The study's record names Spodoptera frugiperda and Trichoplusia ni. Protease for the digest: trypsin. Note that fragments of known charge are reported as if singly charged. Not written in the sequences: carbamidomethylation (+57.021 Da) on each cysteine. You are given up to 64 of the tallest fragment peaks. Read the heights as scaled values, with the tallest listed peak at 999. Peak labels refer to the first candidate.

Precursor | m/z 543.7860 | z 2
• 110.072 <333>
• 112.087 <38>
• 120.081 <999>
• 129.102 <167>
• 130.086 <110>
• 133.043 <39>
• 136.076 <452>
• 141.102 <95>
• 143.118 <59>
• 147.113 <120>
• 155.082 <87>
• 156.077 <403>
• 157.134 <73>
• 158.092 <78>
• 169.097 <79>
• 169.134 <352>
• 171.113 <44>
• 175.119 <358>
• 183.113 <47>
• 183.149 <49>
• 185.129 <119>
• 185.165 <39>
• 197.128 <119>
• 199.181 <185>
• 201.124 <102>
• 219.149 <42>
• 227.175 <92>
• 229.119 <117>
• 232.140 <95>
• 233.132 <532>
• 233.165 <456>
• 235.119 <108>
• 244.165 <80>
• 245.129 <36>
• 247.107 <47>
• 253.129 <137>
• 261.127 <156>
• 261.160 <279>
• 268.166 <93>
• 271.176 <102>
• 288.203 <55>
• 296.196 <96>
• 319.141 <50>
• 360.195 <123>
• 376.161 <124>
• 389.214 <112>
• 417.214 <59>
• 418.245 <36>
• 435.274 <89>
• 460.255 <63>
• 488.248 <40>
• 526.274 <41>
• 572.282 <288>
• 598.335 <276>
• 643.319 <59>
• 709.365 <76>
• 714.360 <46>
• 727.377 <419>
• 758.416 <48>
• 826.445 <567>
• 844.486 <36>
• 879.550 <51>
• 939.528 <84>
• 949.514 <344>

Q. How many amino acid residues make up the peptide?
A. Peptide length = 8 residues.

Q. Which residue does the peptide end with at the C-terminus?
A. That is arginine (R).

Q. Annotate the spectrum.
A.
175.12  y1 +R
288.20  y2 +L
435.27  y3 +F
598.34  y4 +Y
727.38  y5 +E
826.45  y6 +V
939.53  y7 +L
261.13  b2 +M(ox)L
360.20  b3 +V
158.09  y1-17
271.18  y2-17
418.25  y3-17
709.37  y5-18
197.13  b2-64
296.20  b3-64
233.13  a2
201.12  internal VE-28
229.12  internal VE
233.17  internal FL-28
261.16  internal FL
112.09  imm. R-17
120.08  imm. F
136.08  imm. Y

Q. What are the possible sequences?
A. M(ox)LVEYFLR (confident)

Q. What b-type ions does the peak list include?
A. b2 and b3.

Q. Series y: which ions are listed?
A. y1, y2, y3, y4, y5, y6 and y7.

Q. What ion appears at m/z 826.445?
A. The peak at m/z 826.445 comes from y6, that is, the last 6 residues (VEYFLR), charge 1+.